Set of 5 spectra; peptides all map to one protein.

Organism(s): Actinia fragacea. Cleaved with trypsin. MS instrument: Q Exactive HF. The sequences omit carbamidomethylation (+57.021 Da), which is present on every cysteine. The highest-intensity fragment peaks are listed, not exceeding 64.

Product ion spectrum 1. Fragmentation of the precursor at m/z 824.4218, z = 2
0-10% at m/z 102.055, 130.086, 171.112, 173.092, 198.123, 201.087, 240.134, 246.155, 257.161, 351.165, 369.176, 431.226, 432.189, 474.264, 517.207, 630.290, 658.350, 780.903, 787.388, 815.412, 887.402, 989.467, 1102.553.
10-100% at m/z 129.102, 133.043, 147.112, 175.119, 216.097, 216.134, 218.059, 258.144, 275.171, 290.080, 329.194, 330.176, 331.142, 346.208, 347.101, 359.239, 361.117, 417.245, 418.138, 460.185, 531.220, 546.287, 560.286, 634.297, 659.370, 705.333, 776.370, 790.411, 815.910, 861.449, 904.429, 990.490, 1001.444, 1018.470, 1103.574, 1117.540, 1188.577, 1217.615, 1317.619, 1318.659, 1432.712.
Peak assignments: 147.11 (y(1)), 275.17 (y(2)), 346.21 (y(3)), 417.25 (y(4)), 546.29 (y(5)), 659.37 (y(6)), 790.41 (y(7)), 861.45 (y(8)), 990.49 (y(9)), 1103.57 (y(10)), 1217.62 (y(11)), 1318.66 (y(12)), 1432.71 (y(13)), 780.90 (y(14)^2+), 216.13 (b(2)), 330.18 (b(3)), 431.23 (b(4)), 658.35 (b(6)), 787.39 (b(7)), 989.47 (b(9)), 1102.55 (b(10)), 129.10 (y(1)-H2O), 130.09 (y(1)-NH3), 257.16 (y(2)-H2O), 258.14 (y(2)-NH3), 198.12 (b(2)-H2O), 815.41 (precursor-H2O^2+), 815.91 (precursor-NH3^2+), 102.06 (imm. E)
Peptide call: SKNTNLEAMLEAAQK (99%)
Probably co-isolated: IGCEAVNQAACDLAR, 2+, precursor 824.38. Ions: 171.11 (b(2)), 175.12 (y(1)), 246.16 (y(2)), 331.14 (b(3)), 359.24 (y(3)), 460.19 (b(4)), 474.26 (y(4)), 531.22 (b(5)), 630.29 (b(6)), 634.30 (y(5)), 705.33 (y(6)), 776.37 (y(7)), 904.43 (y(8)), 1018.47 (y(9)), 1117.54 (y(10)), 1188.58 (y(11)), 1317.62 (y(12))

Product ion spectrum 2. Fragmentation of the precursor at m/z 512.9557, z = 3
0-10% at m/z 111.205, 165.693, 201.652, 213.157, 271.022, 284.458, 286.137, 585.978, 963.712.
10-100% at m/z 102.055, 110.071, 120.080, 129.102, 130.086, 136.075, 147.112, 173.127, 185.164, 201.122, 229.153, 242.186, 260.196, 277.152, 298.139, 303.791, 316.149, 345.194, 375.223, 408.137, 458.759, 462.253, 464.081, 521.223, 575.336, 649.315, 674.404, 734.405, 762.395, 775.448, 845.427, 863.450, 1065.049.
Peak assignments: 147.11 (y(1)), 260.20 (y(2)), 375.22 (y(3)), 462.25 (y(4)), 575.34 (y(5)), 674.40 (y(6)), 775.45 (y(7)), 242.19 (b(2)), 649.32 (b(5)), 762.40 (b(6)), 863.45 (b(7)), 129.10 (y(1)-H2O), 130.09 (y(1)-NH3), 845.43 (b(7)-H2O), 734.41 (a(6)), 173.13 (internal TV-CO), 185.16 (internal VL-CO), 201.12 (internal TV), 213.16 (internal VL), 277.15 (internal YL), 298.14 (internal LSD-H2O), 316.15 (internal LSD), 408.14 (internal EDY), 521.22 (internal EDYL), 102.06 (imm. E), 136.08 (imm. Y)
Peptide call: LKEDYLTVLSDLK (99%)

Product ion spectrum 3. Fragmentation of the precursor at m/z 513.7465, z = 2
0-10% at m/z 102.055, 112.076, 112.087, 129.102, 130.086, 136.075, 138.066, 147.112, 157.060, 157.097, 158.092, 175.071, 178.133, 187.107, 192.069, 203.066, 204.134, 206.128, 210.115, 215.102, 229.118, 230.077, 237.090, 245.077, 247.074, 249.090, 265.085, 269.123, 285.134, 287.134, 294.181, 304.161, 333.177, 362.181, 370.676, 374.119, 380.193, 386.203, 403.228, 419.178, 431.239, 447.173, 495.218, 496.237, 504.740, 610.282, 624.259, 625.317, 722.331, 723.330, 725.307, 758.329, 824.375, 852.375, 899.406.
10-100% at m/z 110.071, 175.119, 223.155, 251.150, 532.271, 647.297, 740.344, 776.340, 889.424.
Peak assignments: 175.12 (y(1)), 304.16 (y(2)), 403.23 (y(3)), 532.27 (y(4)), 647.30 (y(5)), 776.34 (y(6)), 889.42 (y(7)), 251.15 (b(2)), 380.19 (b(3)), 495.22 (b(4)), 624.26 (b(5)), 723.33 (b(6)), 852.38 (b(7)), 158.09 (y(1)-NH3), 287.13 (y(2)-NH3), 386.20 (y(3)-NH3), 758.33 (y(6)-H2O), 362.18 (b(3)-H2O), 223.16 (a(2)), 824.38 (a(7)), 504.74 (precursor-H2O^2+), 229.12 (internal EV), 245.08 (internal ED), 374.12 (internal EDE), 102.06 (imm. E), 110.07 (imm. H), 112.09 (imm. R-NH3)
Peptide call: HLEDEVER (99%)

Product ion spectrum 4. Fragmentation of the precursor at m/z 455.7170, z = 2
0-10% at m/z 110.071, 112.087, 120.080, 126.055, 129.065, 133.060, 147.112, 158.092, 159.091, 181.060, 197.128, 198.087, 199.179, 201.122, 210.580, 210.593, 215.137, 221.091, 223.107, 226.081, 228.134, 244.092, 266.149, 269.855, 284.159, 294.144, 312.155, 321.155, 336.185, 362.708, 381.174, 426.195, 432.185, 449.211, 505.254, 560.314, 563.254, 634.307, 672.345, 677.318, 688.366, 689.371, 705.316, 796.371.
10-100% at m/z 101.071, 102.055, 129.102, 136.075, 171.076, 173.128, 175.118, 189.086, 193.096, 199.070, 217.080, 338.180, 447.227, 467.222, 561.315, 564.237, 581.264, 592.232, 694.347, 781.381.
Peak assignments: 175.12 (y(1)), 338.18 (y(2)), 467.22 (y(3)), 581.26 (y(4)), 694.35 (y(5)), 781.38 (y(6)), 217.08 (b(2)), 158.09 (y(1)-NH3), 321.16 (y(2)-NH3), 449.21 (y(3)-H2O), 563.25 (y(4)-H2O), 564.24 (y(4)-NH3), 677.32 (y(5)-NH3), 199.07 (b(2)-H2O), 312.16 (b(3)-H2O), 426.20 (b(4)-H2O), 102.06 (a(1)), 189.09 (a(2)), 173.13 (internal SI-CO), 201.12 (internal SI), 226.08 (internal NE-H2O), 228.13 (internal IN), 244.09 (internal NE), 112.09 (imm. R-NH3), 136.08 (imm. Y)
Peptide call: ESINEYR (99%)

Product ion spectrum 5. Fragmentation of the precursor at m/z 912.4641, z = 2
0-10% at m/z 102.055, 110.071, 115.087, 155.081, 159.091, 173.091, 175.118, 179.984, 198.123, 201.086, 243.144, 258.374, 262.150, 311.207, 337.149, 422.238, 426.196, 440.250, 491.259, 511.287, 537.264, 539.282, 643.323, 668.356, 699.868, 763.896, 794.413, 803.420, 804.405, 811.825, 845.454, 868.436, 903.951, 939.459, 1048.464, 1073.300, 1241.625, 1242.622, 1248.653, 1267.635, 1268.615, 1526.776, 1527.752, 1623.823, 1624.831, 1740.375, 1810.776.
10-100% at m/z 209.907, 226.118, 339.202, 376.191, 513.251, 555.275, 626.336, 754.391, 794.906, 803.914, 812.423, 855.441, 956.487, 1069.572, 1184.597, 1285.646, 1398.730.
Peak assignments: 175.12 (y(1)), 262.15 (y(2)), 376.19 (y(3)), 513.25 (y(4)), 626.34 (y(5)), 754.39 (y(6)), 855.44 (y(7)), 956.49 (y(8)), 1069.57 (y(9)), 1184.60 (y(10)), 1285.65 (y(11)), 643.32 (y(11)^2+), 1398.73 (y(12)), 699.87 (y(12)^2+), 1526.78 (y(13)), 763.90 (y(13)^2+), 812.42 (y(14)^2+), 201.09 (b(2)), 426.20 (b(4)), 539.28 (b(5)), 868.44 (b(8)), 939.46 (y(8)-NH3), 1267.64 (y(11)-H2O), 1268.62 (y(11)-NH3), 803.42 (y(14)-H2O^2+), 803.91 (y(14)-NH3^2+), 173.09 (a(2)), 511.29 (a(5)), 903.95 (precursor-NH3^2+), 198.12 (internal PQ-CO), 226.12 (internal PQ), 339.20 (internal PQI), 440.25 (internal PQIT), 555.28 (internal PQITD), 668.36 (internal PQITDL), 102.06 (imm. E), 110.07 (imm. H)
Peptide call: AEPQITDLTTQLHNSR (99%)

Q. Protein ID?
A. Major antigen-like (LOC116302485, A0A6P8ILG1, Actinia tenebrosa).